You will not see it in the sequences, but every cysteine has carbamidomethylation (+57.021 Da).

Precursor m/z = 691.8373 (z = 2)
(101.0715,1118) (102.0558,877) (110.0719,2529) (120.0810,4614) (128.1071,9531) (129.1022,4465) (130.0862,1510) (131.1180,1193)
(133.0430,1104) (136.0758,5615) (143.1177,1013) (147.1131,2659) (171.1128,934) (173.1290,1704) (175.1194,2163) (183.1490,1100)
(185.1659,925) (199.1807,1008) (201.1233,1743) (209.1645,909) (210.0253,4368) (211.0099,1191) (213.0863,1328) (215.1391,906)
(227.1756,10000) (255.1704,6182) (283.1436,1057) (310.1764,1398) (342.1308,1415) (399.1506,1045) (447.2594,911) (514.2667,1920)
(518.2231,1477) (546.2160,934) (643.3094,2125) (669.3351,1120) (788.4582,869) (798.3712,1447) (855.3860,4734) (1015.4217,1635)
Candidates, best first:
* [+42.0106]-LVICPDEGFYK: 99%
Modifications: acetylation on the N-terminus | Elemental formula: C64H95N13O19S | Calculated monoisotopic mass: 1381.6588 Da | Precursor mass error: +0.9 ppm | Protein match: NEDD8-conjugating enzyme Ubc12 (UBE2M, P61081) | Location: 62-72 | Species: Homo sapiens | Observed mass: 1381.660 Da | Order not fixed by the main ion series: L1-V2, P5-D6, G8-F9
Annotation: 102.0558 imm. E | 120.0810 imm. F | 128.1071 a(1) | 129.1022 y(1)-H2O | 130.0862 y(1)-NH3 | 133.0430 imm. C(cam) | 136.0758 imm. Y | 147.1131 y(1) | 213.0863 int PD | 227.1756 a(2) | 255.1704 b(2) | 310.1764 y(2) | 342.1308 int PDE | 399.1506 int PDEG | 514.2667 y(4) | 546.2160 int PDEGF | 643.3094 y(5) | 855.3860 y(7) | 1015.4217 y(8)

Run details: The sample under study is from Homo sapiens. Recorded for this sample: material: ejaculated spermatozoa. Proteins were subjected to digestion with trypsin. Which fragmentation method? HCD.